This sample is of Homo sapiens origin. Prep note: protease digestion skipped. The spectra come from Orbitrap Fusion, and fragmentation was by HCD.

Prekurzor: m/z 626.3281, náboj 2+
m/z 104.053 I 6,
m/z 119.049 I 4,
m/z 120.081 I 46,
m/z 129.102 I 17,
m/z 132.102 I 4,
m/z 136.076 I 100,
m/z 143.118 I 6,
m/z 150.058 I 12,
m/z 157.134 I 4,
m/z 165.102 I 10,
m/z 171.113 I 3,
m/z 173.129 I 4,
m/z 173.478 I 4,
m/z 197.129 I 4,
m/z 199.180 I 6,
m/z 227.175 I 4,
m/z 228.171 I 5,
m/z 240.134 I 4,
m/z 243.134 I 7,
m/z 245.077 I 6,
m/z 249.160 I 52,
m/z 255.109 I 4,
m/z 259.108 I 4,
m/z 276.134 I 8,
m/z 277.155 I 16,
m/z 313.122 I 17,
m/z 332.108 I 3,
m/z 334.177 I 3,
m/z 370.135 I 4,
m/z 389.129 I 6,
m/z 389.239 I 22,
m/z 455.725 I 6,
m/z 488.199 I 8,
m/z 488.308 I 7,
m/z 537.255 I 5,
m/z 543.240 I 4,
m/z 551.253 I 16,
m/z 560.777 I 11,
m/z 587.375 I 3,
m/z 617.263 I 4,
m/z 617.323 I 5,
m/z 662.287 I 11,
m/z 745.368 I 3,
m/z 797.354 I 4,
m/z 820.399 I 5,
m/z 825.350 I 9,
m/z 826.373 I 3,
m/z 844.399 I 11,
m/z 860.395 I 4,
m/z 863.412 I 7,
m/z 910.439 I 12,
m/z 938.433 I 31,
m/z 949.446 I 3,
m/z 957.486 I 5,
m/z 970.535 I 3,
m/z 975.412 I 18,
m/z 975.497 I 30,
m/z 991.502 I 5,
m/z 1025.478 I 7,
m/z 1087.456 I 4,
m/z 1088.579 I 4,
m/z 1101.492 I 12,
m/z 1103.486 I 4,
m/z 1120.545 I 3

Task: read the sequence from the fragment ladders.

With m/z 626.3281 and charge 2+, the precursor has a neutral mass of 1250.642 Da.

y ladder, read from the C-terminal end, beginning with water plus a proton (19.018):
y1 132.102: +113.084 = L/I
y3 389.239: +257.137 = a gap, perhaps E + K, or R + T
y4 488.308: +99.069 = V
y5 587.375: +99.067 = V
y(n) 975.497: +388.122 = an unresolved gap
y(n) 1088.579: +113.082 = L/I
Delta (MH+ - last y): 163.07 = Y

Starting from a proton (1.007), the b series reads from the N-terminus:
b2 277.155: +276.148 = a gap, perhaps L/I + Y
b3 334.177: +57.022 = G
b(n) 863.412: +529.235 = an unresolved gap
b(n) 991.502: +128.090 = K
b(n) 1120.545: +129.043 = E
MH+ minus water minus the last b ion: 113.09 = L/I

From b 334.177, y 587.375 and the neutral mass: 331.10 = an unresolved gap

Partial sequence: YLG[331.10]VVKEL. I and L are not distinguished.

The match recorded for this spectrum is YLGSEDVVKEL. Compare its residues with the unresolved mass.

SED weighs 331.102, for the gap of 331.10.
Total: 1250.639 Da calculated, 1250.642 Da from the precursor.

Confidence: very high, 99%
Peak labels: 136.076: imm. Y; 249.160: a2; 975.497: y9; 389.239: y3; 277.155: b2; 560.777: b10 2+; 243.134: y2-H2O; 488.308: y4; 863.412: b8; 245.077: internal-ED; 143.118: internal-LG-CO; 389.129: internal-GSED; 617.323: prec-H2O 2+; 957.486: y9-H2O; 991.502: b9; 228.171: internal-VK; 1088.579: y10; 132.102: y1; 1120.545: b10; 171.113: internal-LG; 332.108: internal-SED; 587.375: y5; 334.177: b3
Likely interfering peptide: FQDDRYLYM/2 at m/z 625.78, with 150.058: y1; 276.134: b2; 313.122: y2; 662.287: b5; 745.368: y5; 825.350: b6; 860.395: y6; 938.433: b7; 1101.492: b8; 1103.486: y8